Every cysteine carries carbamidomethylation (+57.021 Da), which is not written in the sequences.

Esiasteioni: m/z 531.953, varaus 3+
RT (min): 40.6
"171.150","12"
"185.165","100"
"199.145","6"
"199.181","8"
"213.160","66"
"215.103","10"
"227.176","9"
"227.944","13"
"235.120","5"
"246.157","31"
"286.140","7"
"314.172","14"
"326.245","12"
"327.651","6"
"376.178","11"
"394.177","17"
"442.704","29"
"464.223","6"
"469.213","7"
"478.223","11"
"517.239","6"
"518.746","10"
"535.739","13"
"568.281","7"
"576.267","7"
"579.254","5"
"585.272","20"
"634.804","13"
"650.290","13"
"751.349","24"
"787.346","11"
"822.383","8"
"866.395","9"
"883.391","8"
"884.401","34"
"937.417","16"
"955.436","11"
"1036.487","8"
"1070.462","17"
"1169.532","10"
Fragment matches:
- a2, 185.165
- b2, 213.160
- y7, 884.401
- y2, 246.157
- y7(2+), 442.704
- y10(2+), 585.272
- y9, 1070.462
- y6(2+), 394.177
- y8-18, 937.417
- VVD internal, 314.172
- y11(2+), 634.804
- y9(2+), 535.739
- y5, 650.290
- VV-28 internal, 171.150
- b3, 326.245
- y8, 955.436
- y8(2+), 478.223
- y6, 787.346
- y10, 1169.532
- VD internal, 215.103
- LL internal, 227.176
- y7-18, 866.395
- LL-28 internal, 199.181
- y10-18(2+), 576.267
- VDA internal, 286.140
- y8-18(2+), 469.213
- y3, 464.223
- VV internal, 199.145
- y4, 579.254
- PH internal, 235.120
Best match: VLLVVDAPHADW[Dioxidation]AR (highly likely)
Chemical formula: C72H112N20O21 | Monoisotopic mass: 1592.8311 Da | Matched intensity: 84% | Bond coverage: 11 of 13 | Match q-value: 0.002 | From protein: Synapsin-2 (Syn2, A0AAX6QK57) | Position in protein: 104-117 | Taxon: Heterocephalus glaber

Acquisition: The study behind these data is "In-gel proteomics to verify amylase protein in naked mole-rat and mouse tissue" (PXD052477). Organisms in this study: Mus musculus and Heterocephalus glaber. Conditions of this sample: extract: in-gel tryptic digest. The protease used was trypsin. Which instrument and fragmentation? Orbitrap Exploris 480 and HCD.